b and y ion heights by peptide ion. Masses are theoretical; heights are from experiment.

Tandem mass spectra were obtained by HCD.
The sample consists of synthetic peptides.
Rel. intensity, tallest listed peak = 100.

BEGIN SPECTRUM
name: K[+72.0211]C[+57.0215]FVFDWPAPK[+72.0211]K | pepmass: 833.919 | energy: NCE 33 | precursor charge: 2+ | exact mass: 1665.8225
(147.11,14) (y1)
(347.23,10) (y2)
(444.28,100) (y3)
(515.32,10) (y4)
(612.37,52) (y5)
(798.45,28) (y6)
(913.48,12) (y7)
(1060.55,31) (y8)
(1159.61,14) (y9)
(1306.68,21) (y10)
END SPECTRUM

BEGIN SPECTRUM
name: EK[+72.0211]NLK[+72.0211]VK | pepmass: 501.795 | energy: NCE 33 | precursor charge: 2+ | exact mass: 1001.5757
(147.11,38) (y1)
(246.18,37) (y2)
(330.17,10) (b2)
(437.27,5) (y6++)
(444.21,5) (b3)
(446.30,70) (y3)
(557.29,2) (b4)
(559.38,33) (y4)
(673.42,100) (y5)
(757.41,2) (b5)
(873.54,5) (y6)
END SPECTRUM

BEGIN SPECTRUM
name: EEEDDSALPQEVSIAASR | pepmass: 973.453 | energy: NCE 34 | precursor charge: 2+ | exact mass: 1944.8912
(175.12,5) (y1)
(259.09,4) (b2)
(262.15,2) (y2)
(333.19,3) (y3)
(388.14,1) (b3)
(404.23,7) (y4)
(503.16,1) (b4)
(529.29,1) (y10++)
(604.34,6) (y6)
(618.19,1) (b5)
(703.41,4) (y7)
(705.22,1) (b6)
(776.26,2) (b7)
(832.45,3) (y8)
(960.51,2) (y9)
(1057.56,100) (y10)
(1170.65,14) (y11)
(1241.68,6) (y12)
(1328.72,5) (y13)
(1443.74,3) (y14)
(1558.77,1) (y15)
END SPECTRUM

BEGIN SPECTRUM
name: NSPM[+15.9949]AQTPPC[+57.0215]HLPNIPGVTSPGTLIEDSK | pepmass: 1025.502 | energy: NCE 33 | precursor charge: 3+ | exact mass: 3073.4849
(147.11,11) (y1)
(202.08,6) (b2)
(234.14,14) (y2)
(299.14,4) (b3)
(349.17,6) (y3)
(446.17,5) (b4)
(478.21,19) (y4)
(517.21,6) (b5)
(591.30,12) (y5)
(645.27,4) (b6)
(700.87,22) (y14++)
(704.38,11) (y6)
(746.31,8) (b7)
(805.43,5) (y7)
(862.45,5) (y8)
(959.50,75) (y9)
(1046.54,26) (y10)
(1147.58,30) (y11)
(1246.65,6) (y12)
(1299.15,4) (b25++)
(1303.67,15) (y13)
(1400.73,100) (y14)
(1513.81,5) (y15)
(1724.91,22) (y17)
END SPECTRUM

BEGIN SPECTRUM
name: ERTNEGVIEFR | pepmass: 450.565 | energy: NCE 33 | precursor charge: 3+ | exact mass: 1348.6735
(175.12,21) (y1)
(282.66,6) (y4++)
(286.15,4) (b2)
(315.65,3) (b5++)
(322.19,74) (y2)
(344.16,1) (b6++)
(387.20,2) (b3)
(451.23,72) (y3)
(501.24,23) (b4)
(564.31,100) (y4)
(630.28,15) (b5)
(663.38,15) (y5)
(687.31,86) (b6)
(720.40,14) (y6)
(786.37,25) (b7)
(899.46,1) (b8)
END SPECTRUM

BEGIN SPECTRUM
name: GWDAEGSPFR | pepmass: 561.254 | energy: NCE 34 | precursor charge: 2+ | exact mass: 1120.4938
(175.12,56) (y1)
(244.11,62) (b2)
(359.14,33) (b3)
(419.24,16) (y3)
(506.27,10) (y4)
(563.29,72) (y5)
(692.34,47) (y6)
(763.37,52) (y7)
(878.40,100) (y8)
END SPECTRUM

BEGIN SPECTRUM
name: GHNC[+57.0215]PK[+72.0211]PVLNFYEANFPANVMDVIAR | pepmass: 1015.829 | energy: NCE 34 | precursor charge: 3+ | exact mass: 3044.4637
(155.07,1) (b3++)
(175.12,7) (y1)
(195.09,6) (b2)
(246.16,5) (y2)
(309.13,4) (b3)
(359.24,5) (y3)
(458.31,19) (y4)
(543.29,6) (y10++)
(573.34,5) (y5)
(616.83,2) (y11++)
(704.38,13) (y6)
(766.33,1) (b6)
(803.44,6) (y7)
(917.49,12) (y8)
(988.52,11) (y9)
(1085.58,100) (y10)
(1232.65,14) (y11)
(1346.69,14) (y12)
(1417.73,8) (y13)
(1546.77,5) (y14)
(1709.83,1) (y15)
(1856.90,1) (y16)
END SPECTRUM

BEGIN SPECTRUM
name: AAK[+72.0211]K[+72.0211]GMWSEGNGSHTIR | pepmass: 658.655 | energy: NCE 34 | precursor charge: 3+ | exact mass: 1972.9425
(175.12,100) (y1)
(343.20,72) (b3)
(389.25,17) (y3)
(670.36,33) (y6)
(716.33,76) (y13++)
(784.41,21) (y7)
(816.38,33) (y14++)
(841.43,68) (y8)
(970.47,50) (y9)
(1057.50,67) (y10)
(1243.58,29) (y11)
END SPECTRUM